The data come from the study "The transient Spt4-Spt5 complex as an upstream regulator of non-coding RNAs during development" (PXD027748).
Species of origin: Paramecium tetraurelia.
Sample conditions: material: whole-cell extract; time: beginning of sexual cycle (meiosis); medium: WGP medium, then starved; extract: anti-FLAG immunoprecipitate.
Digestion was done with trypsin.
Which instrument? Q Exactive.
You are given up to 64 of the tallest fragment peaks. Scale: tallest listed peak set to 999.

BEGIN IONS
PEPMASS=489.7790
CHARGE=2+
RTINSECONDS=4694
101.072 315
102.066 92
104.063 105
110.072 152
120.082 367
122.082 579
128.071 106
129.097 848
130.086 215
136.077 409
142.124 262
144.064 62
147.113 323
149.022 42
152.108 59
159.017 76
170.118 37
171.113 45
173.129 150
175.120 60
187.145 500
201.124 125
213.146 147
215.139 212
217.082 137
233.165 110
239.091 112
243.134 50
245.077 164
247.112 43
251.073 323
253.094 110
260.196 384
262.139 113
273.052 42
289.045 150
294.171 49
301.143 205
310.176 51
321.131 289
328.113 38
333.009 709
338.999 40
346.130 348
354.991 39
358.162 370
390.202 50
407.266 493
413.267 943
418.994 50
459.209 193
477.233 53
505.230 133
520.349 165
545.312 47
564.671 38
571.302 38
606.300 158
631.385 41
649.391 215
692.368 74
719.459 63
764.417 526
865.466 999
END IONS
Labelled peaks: [(147.113, "y1"), (260.196, "y2"), (407.266, "y3"), (520.349, "y4"), (649.391, "y5"), (764.417, "y6"), (865.466, "y7"), (215.139, "b2"), (459.209, "b4"), (130.086, "y1-NH3"), (631.385, "y5-H2O"), (187.145, "a2"), (358.162, "internal DEI"), (390.202, "internal EIF"), (505.230, "internal DEIF"), (120.082, "Imm-F")]
Rank 1: ITDEIFLK
Posterior probability: 0.99
PTMs: none | Chemical formula: C46H75N9O14 | Calculated monoisotopic mass: 977.5433 Da | Error: +0.1 ppm | Explained intensity: 39% | Bond coverage: 7 of 7 | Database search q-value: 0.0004 | Order not shown by the fragments: none